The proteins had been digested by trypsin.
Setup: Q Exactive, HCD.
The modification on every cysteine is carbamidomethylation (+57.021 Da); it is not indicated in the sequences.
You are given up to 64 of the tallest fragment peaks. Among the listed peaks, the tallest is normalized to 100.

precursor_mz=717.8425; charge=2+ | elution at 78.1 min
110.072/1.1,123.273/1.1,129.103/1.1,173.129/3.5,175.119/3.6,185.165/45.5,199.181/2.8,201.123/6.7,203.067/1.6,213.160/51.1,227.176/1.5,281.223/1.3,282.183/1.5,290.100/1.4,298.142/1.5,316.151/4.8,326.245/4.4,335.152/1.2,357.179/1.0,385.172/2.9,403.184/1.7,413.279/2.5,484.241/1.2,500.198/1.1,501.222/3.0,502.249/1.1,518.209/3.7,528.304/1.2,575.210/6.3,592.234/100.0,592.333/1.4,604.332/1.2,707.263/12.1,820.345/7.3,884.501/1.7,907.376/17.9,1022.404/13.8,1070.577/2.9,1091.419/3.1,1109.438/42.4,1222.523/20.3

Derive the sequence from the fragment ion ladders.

The uncharged mass of the precursor at m/z 717.8425 (2+) is 1433.670 Da.

y ladder from the C-terminus, baseline water + proton = 19.018:
y1 175.119: +156.101 = R
y2 335.152: +160.033 = C(+57.02)
y4 592.234: +257.082 = a gap that may be C(+57.02) + P, or E + Q (this step gives no order)
y5 707.263: +115.029 = D
y6 820.345: +113.082 = L/I
y7 907.376: +87.031 = S
y8 1022.404: +115.028 = D
y9 1109.438: +87.034 = S
y10 1222.523: +113.085 = L/I
Last y ion to whole peptide (MH+): 212.15 = a gap that may be L/I + V (this step gives no order)

b fragments, read from the N-terminus, starting with one proton (1.007):
b2 213.160: +212.153 = a gap that may be L/I + V (this step gives no order)
b3 326.245: +113.085 = L/I
b4 413.279: +87.034 = S
b5 528.304: +115.025 = D

That gives (212.153 Da)LSDSLD(257.082 Da)CR; these steps do not settle the rest. Any L could be I.

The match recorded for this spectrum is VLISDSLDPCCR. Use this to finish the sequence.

- VL: calculated 212.152, observed 212.153
- PC[Carbamidomethyl]: calculated 257.083, observed 257.082
Calculated mass 1433.664 Da; observed 1433.670 Da.

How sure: 99%
Matched peaks: {"internal IS-CO": 173.129, "y1": 175.119, "a2": 185.165, "internal LI-CO": 199.181, "internal IS": 201.123, "internal SD": 203.067, "b2": 213.160, "internal LI": 227.176, "internal SDS": 290.100, "internal ISD-H2O": 298.142, "internal ISD": 316.151, "b3": 326.245, "y2": 335.152, "internal ISDS": 403.184, "b4": 413.279, "b5": 528.304, "y4-NH3": 575.210, "y4": 592.234, "y5": 707.263, "y6": 820.345, "y7": 907.376, "y8": 1022.404, "y9-H2O": 1091.419, "y9": 1109.438, "y10": 1222.523}